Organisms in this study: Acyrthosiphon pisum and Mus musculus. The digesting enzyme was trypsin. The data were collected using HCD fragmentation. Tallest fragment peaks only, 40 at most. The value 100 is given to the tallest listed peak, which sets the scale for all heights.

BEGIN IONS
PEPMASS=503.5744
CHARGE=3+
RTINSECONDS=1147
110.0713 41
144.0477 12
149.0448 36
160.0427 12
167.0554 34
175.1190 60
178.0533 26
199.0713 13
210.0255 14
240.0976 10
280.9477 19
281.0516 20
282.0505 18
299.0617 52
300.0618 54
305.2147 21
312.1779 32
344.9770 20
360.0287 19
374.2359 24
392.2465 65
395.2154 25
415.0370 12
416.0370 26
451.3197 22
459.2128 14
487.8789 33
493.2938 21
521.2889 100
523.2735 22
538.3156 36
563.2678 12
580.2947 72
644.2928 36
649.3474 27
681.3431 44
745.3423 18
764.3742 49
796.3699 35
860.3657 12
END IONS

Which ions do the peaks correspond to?
  175.1190 y1 +R
  312.1779 y2 +H
  459.2128 y3 +M(ox)
  644.2928 y5 +GQ
  745.3423 y6 +T
  860.3657 y7 +D
  392.2465 b1 +(tmtpro)-S
  521.2889 b2 +E
  649.3474 b3 +Q
  764.3742 b4 +D
  395.2154 y3-CH4SO
  523.2735 y4-CH4SO
  580.2947 y5-CH4SO
  681.3431 y6-CH4SO
  796.3699 y7-CH4SO
  493.2938 a2
  110.0713 imm H
  305.2147 intact tag

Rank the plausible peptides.
(tmtpro)-SEQDTGQM(ox)HR (very strong)